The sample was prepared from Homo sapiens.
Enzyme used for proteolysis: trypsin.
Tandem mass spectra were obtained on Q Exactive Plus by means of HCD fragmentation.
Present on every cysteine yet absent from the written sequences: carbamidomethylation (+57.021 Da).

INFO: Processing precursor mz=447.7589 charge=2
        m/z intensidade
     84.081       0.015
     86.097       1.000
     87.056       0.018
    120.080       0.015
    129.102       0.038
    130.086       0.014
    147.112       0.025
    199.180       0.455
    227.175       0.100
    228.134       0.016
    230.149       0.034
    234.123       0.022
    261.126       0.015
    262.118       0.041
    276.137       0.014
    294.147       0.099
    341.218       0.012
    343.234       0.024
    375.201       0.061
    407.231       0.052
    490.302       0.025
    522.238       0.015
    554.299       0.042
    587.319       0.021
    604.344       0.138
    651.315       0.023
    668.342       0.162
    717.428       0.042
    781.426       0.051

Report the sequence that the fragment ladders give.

The precursor m/z of 447.7589 at charge 2+ translates to a neutral mass of 893.503 Da.

Stepping through the y ions from the C-terminus, beginning from water plus a proton (19.018):
y1 147.112: +128.094 = K
y2 294.147: +147.035 = M(+15.99)
y3 407.231: +113.084 = L/I
y4 554.299: +147.068 = F
y5 668.342: +114.043 = N
y6 781.426: +113.084 = L/I
From the final y ion to the full peptide (MH+): 113.08 = L/I

b ions, from the N-terminus, starting at a proton (1.007):
b2 227.175: +226.168 = possibly L/I + L/I
b3 341.218: +114.043 = N

This spectrum was matched to LLNFLM(+15.99)K, which has a computed mass of 893.504 Da. The ladders do not distinguish L from I.

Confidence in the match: almost certain, 99%
Peaks accounted for: Imm-K-NH3 84.08, Imm-L/I 86.10, Imm-N 87.06, Imm-F 120.08, y(1)-H2O 129.10, y(1)-NH3 130.09, y(1) 147.11, a(2) 199.18, b(2) 227.18, internal-LN 228.13, y(2)-CH4SO 230.15, internal-NF-CO 234.12, internal-LM(+15.99) 261.13, internal-NF 262.12, y(2)-H2O 276.14, y(2) 294.15, b(3) 341.22, y(3)-CH4SO 343.23, internal-LNF 375.20, y(3) 407.23, y(4)-CH4SO 490.30, internal-NFLM(+15.99) 522.24, y(4) 554.30, y(5)-CH4SO 604.34, y(5)-NH3 651.32, y(5) 668.34, y(6)-CH4SO 717.43, y(6) 781.43